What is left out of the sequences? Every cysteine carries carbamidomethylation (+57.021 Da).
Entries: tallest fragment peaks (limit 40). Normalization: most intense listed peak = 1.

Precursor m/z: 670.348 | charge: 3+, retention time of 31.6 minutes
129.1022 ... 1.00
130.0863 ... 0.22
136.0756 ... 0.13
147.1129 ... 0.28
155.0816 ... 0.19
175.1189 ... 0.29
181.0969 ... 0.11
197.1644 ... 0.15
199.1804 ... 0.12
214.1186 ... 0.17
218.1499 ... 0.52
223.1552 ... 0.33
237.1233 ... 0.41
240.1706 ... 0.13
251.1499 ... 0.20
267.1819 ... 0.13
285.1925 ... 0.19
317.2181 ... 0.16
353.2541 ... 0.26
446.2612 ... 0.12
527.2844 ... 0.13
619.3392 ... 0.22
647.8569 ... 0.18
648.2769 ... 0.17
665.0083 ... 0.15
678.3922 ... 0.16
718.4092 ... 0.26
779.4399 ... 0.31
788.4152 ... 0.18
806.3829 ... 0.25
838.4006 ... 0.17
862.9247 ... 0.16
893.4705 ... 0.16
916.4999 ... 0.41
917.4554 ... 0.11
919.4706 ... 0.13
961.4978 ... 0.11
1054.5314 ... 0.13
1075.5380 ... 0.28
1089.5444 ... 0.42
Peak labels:
| m/z | ion |
|---|---|
| 129.1022 | y1-18 |
| 218.1499 | y2 |
| 147.1129 | y1 |
| 806.3829 | y14^2+ |
| 130.0863 | y1-17 |
| 285.1925 | b2 |
| 788.4152 | y7 |
| 838.4006 | b14-17^2+ |
| 862.9247 | y15^2+ |
| 317.2181 | y3 |
| 267.1819 | b2-18 |
| 919.4706 | y16^2+ |
| 446.2612 | y4 |
| 917.4554 | y8 |
Leading candidate: (+43.01)-KIIKDGEQHEDLNEVAK (0.99)
Modifications: carbamylation on the N-terminus
Explained intensity: 39%
Backbone bonds with an ion: 9 of 16
Protein's organism: Homo sapiens
Observed mass: 2008.022 Da

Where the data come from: The sample was sourced from Homo sapiens. The proteins were cleaved with trypsin. The fragments were produced by HCD.